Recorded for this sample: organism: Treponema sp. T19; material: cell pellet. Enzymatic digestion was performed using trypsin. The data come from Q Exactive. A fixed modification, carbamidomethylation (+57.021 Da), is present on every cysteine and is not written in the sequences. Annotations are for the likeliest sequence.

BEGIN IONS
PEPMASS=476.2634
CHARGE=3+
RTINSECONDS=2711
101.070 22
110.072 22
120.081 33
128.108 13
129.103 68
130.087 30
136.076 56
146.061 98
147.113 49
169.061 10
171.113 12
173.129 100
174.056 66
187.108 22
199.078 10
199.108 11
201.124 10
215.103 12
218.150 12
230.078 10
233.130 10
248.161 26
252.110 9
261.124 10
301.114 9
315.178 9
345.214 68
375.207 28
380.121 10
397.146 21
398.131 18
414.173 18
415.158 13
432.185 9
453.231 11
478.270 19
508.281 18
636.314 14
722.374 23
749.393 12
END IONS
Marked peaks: imm H at 110.07; y1-H2O at 129.10; y1-NH3 at 130.09; imm Y at 136.08; y1 at 147.11; a2 at 173.13; b2 at 201.12; y2 at 218.15; y4 at 478.27
Possible identities:
- TVGVNHIDIPYAK (0.90)
PTMs: none | Chemical formula: C65H103N17O19 | Precursor neutral mass: 1425.768 Da | Residues whose order the peaks leave open: T1-V2, G3-I9, P10-Y11